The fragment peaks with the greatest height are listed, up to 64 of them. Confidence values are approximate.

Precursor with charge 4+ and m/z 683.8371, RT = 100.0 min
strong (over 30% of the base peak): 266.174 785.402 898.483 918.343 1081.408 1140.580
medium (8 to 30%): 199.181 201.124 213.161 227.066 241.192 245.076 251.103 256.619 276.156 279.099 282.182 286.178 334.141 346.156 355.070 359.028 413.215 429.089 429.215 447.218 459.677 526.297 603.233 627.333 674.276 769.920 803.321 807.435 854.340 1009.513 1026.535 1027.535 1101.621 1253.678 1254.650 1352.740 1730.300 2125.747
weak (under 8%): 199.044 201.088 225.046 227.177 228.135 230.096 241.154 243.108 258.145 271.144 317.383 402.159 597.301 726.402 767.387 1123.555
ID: [Acetyl]-RM[Oxidation]PC[Carbamidomethyl]AEDYLSVVLNQLC[Carbamidomethyl]VLHEK
Estimated probability: 85%
Could also be: nothing close
Modifications: acetylation on the N-terminus, oxidation on M2, carbamidomethylation on C4 and carbamidomethylation on C17 | Chemical formula: C117H190N32O37S3 | Calculated mass: 2731.3132 Da | Precursor mass error: +2.2 ppm | Share of listed intensity explained: 65% | Protein: Albumin (ALB, P02768) | Protein positions: 469-490 | Measured neutral mass: 2731.319 Da
Ion assignments: y2 276.16 | y3 413.22 | y4 526.30 | y6 785.40 | y7 898.48 | y8 1026.54 | y9 1140.58 | y10 1253.68 | y10(2+) 627.33 | y11 1352.74 | y12(2+) 726.40 | y13(2+) 769.92 | b2 346.16 | b4 603.23 | b5 674.28 | b6 803.32 | b6(2+) 402.16 | b7 918.34 | b7(2+) 459.68 | b8 1081.41 | y2-H2O 258.15 | y6-H2O 767.39 | y8-NH3 1009.51 | y9-NH3 1123.56 | AE internal 201.09 | LS internal 201.12 | VL internal 213.16 | ED-H2O internal 227.07 | LN internal 228.14 | NQ internal 243.11 | ED internal 245.08 | DY-CO internal 251.10 | DY internal 279.10 | SVV internal 286.18 | y8 M+1 1027.54

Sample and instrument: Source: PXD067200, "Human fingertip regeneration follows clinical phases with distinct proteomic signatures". Material from Homo sapiens was analysed. Cleavage enzyme: trypsin. Acquired on Q Exactive HF.